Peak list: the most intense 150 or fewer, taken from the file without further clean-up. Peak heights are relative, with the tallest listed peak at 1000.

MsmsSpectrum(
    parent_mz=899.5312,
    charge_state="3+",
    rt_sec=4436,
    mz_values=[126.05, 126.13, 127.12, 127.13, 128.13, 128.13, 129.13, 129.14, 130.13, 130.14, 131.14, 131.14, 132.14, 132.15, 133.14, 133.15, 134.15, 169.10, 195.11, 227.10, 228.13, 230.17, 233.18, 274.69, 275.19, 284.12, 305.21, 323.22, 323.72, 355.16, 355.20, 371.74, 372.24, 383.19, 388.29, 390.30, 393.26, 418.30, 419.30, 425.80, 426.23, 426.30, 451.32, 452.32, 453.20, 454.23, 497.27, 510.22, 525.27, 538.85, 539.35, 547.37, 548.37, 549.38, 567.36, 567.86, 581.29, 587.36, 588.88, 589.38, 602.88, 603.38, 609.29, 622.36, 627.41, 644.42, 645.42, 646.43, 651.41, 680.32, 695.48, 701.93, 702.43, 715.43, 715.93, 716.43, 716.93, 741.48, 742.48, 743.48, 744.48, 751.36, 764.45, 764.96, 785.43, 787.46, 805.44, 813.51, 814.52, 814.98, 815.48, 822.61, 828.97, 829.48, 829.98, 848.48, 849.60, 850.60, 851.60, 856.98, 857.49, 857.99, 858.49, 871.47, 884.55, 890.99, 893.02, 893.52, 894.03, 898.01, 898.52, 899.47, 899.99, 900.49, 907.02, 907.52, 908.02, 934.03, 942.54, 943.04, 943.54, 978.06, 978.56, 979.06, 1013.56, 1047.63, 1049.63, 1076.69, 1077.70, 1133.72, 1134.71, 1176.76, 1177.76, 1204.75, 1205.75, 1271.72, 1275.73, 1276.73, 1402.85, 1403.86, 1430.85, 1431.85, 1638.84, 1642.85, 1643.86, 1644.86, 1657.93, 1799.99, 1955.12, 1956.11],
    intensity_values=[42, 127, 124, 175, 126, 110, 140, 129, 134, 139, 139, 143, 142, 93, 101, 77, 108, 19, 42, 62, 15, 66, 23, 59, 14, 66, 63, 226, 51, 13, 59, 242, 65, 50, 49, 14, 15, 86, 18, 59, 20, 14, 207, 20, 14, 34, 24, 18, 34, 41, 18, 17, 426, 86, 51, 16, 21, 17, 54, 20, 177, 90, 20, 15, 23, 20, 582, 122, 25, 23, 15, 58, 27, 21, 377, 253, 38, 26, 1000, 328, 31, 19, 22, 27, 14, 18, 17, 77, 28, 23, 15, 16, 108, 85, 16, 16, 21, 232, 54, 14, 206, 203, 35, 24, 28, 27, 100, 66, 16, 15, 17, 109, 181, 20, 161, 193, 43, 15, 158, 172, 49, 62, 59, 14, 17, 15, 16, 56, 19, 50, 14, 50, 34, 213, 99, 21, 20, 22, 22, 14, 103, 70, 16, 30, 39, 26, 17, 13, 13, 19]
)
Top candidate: [TMTpro]-LK[TMTpro]PEGAPEPEGVAAPPPK[TMTpro] (prob. 0.99)
Molecular formula: C105[13C]21H205N23[15N]6O34 | Precursor mass error: -0.5 ppm | Explained intensity: 86% | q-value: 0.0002 | Protein match: Phosphatidylinositol 3,4,5-trisphosphate 5-phosphatase 2 (INPPL1, O15357) | Residues: 961-978 | Order taken from the database: P3-E4
Assigned peaks:
742.48  y4
645.42  y3
548.37  y2
715.93  b8²⁺
743.48  y4 isotope
716.43  internal K[TMTpro]PEG
371.74  y4²⁺
850.60  b2
323.22  y3²⁺
1204.75  b6
451.32  y1
857.49  b11²⁺
857.99  b11²⁺ isotope
907.52  b12²⁺ isotope
602.88  b6²⁺
127.13  reporter ion
943.04  b13²⁺ isotope
907.02  b12²⁺
942.54  b13²⁺
131.14  reporter ion
132.14  reporter ion
129.13  reporter ion
130.14  reporter ion
131.14  reporter ion
130.13  reporter ion
129.14  reporter ion
126.13  reporter ion
128.13  reporter ion
127.12  reporter ion
646.43  y3 isotope
128.13  reporter ion
134.15  reporter ion
828.97  b10²⁺
1430.85  b8
133.14  reporter ion
1205.75  b6 isotope
132.15  reporter ion
603.38  b6²⁺ isotope
418.30  b1
549.38  y2 isotope
829.48  b10²⁺ isotope
133.15  reporter ion
813.51  y5
1431.85  b8 isotope
284.12  internal PEG
372.24  y4²⁺ isotope
305.21  cleaved tag
227.10  internal PE
978.06  b14²⁺
274.69  y2²⁺
978.56  b14²⁺ isotope
425.80  b2²⁺
1076.69  b4
851.60  b2 isotope
567.36  b5²⁺
323.72  y3²⁺ isotope
1176.76  a6
1133.72  b5
383.19  internal PEGV
943.54  b13²⁺ 2nd isotope
908.02  b12²⁺ 2nd isotope
195.11  internal PP
538.85  b4²⁺
858.49  b11²⁺ 2nd isotope
1177.76  a6 isotope
454.23  internal PEGVA
525.27  internal PEGVAA
744.48  y4 2nd isotope
814.52  y5 isotope
884.55  y6
764.96  b9²⁺ isotope
651.41  b7²⁺
627.41  y3-H2O
764.45  b9²⁺
1402.85  a8
452.32  y1 isotope
609.29  internal PEPEGV
169.10  internal AP
1077.70  b4 isotope
510.22  internal PEPEG
539.35  b4²⁺ isotope
419.30  b1 isotope
567.86  b5²⁺ isotope
822.61  a2
829.98  b10²⁺ 2nd isotope
848.48  b11-H2O²⁺
228.13  internal GVA
934.03  b13-NH3²⁺
453.20  internal PEPE
1134.71  b5 isotope
390.30  a1
1403.86  a8 isotope
275.19  y2²⁺ isotope
979.06  b14²⁺ 2nd isotope
426.30  b2²⁺ isotope
355.16  internal PEGA
1955.12  b14

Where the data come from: This sample is of Homo sapiens origin. Recorded for this sample: strain: GSC456; material: glioblastoma stem cells; health: glioblastoma; fraction: 04. Protease: trypsin. Note that the data were acquired on Orbitrap Fusion Lumos with HCD fragmentation.